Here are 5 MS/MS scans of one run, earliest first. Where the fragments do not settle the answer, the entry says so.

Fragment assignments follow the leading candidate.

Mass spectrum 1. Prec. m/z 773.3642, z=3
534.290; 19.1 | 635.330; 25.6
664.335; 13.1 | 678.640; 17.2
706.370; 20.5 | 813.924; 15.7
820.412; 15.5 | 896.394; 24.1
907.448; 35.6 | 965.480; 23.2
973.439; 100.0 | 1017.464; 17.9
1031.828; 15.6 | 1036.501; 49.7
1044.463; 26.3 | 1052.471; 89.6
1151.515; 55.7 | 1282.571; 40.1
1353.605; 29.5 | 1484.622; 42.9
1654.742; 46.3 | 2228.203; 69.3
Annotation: 973.439 (y18 2+) | 1052.471 (y20 2+) | 1151.515 (y10) | 1036.501 (y9) | 1654.742 (y15) | 1484.622 (y13) | 1282.571 (b13) | 907.448 (y8) | 1353.605 (y12) | 635.330 (y5) | 896.394 (y16 2+) | 965.480 (b10) | 706.370 (y6) | 534.290 (y4) | 820.412 (y7) | 664.335 (b7)
Likeliest peptide: TIASPGHGIMAMDESNATC[+57.0215]GK[+14.0157]R (85%) / other (15%)
Calculated monoisotopic mass: 2317.0613 Da
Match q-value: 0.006
Residues whose order the peaks leave open: T1-I2, A3-S4, P5-G6, G8-I9, A11-M12, C19-R22

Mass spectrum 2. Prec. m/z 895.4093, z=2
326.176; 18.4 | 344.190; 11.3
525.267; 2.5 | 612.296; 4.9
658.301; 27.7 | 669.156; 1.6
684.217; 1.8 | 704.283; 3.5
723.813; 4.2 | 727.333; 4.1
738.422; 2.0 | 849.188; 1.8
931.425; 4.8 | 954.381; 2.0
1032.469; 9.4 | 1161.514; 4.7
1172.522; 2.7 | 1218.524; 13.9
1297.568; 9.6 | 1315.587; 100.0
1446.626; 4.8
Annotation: 1315.587 (y13) | 658.301 (y13 2+) | 326.176 (b3-H2O) | 1218.524 (y12) | 344.190 (y4-H2O) | 1297.568 (y13-H2O) | 1032.469 (y10) | 612.296 (y6) | 1446.626 (y14) | 931.425 (y9) | 1161.514 (y11) | 723.813 (y14 2+) | 727.333 (y7) | 525.267 (y5)
Likeliest peptide: ETIMPGETGFDSYGASK (90%)
Calculated monoisotopic mass: 1788.7876 Da
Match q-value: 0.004
Residues whose order the peaks leave open: E1-I3, G9-F10, Y13-K17

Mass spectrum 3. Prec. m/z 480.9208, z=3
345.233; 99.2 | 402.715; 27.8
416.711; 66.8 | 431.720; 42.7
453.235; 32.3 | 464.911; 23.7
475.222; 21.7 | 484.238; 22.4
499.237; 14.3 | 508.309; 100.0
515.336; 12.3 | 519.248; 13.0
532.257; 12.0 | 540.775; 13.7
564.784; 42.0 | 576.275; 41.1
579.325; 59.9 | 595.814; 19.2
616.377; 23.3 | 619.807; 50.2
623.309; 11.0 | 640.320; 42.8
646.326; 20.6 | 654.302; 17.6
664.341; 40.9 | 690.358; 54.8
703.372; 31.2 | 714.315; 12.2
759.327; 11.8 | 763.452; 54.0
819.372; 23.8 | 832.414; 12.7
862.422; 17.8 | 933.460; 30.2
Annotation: 579.325 (y5) | 619.807 (y11-H2O 2+) | 564.784 (y10 2+) | 933.460 (b9) | 862.422 (b8) | 499.237 (y9-H2O 2+) | 714.315 (y6-H2O)
Likeliest peptide: IAQIPVSEAYLGR plus an aluminium ion in place of three protons (+23.958 Da), site not determined (40%) / other (60%)

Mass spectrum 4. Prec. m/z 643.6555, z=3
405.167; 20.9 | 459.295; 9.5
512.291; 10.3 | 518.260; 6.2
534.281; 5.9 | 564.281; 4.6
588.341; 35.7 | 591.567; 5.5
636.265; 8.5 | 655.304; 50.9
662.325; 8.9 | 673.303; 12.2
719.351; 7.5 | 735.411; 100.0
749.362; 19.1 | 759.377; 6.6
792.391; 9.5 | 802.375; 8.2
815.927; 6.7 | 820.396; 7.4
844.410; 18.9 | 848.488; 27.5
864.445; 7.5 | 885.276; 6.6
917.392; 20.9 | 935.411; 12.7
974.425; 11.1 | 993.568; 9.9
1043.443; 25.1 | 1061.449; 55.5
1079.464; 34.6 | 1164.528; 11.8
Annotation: 735.411 (y6) | 1061.449 (b10-H2O) | 655.304 (b6-H2O) | 588.341 (y5) | 1079.464 (b10) | 848.488 (y7) | 917.392 (b8-H2O) | 935.411 (b8) | 673.303 (b6) | 974.425 (b9-H2O) | 459.295 (y4) | 792.391 (a7) | 802.375 (b7-H2O) | 820.396 (b7)
Likeliest peptide: EAVRGC[+57.0215]FDGSLFEQIAK picked at isotope +2 (90%)
Calculated monoisotopic mass: 1925.9305 Da
Organism: Arabidopsis thaliana
Residues whose order the peaks leave open: E1-C6, G9-S10, Q14-K17

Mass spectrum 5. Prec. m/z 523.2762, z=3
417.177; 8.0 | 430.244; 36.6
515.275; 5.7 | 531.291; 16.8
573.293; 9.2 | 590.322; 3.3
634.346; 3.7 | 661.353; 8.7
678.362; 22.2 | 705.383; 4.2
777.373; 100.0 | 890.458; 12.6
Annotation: 777.373 (b7) | 430.244 (y3) | 678.362 (y5) | 531.291 (y4) | 890.458 (b8) | 417.177 (internal-PGFD) | 515.275 (b5)
Likeliest peptide: GFRPGFDIFTPWK (90%)
Calculated monoisotopic mass: 1566.7983 Da
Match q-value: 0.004
Organism: Arabidopsis thaliana
Residues whose order the peaks leave open: G1-G5, F6-D7, P11-K13

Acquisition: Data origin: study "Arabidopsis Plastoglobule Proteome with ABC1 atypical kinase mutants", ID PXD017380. Sampled organism(s): Arabidopsis thaliana. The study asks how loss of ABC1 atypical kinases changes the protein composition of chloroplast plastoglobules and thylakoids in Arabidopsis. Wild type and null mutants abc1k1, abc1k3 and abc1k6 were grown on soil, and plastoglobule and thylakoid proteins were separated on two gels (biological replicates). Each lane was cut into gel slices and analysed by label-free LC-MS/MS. The proteins had been digested by trypsin. Acquisition instrument: Q Exactive.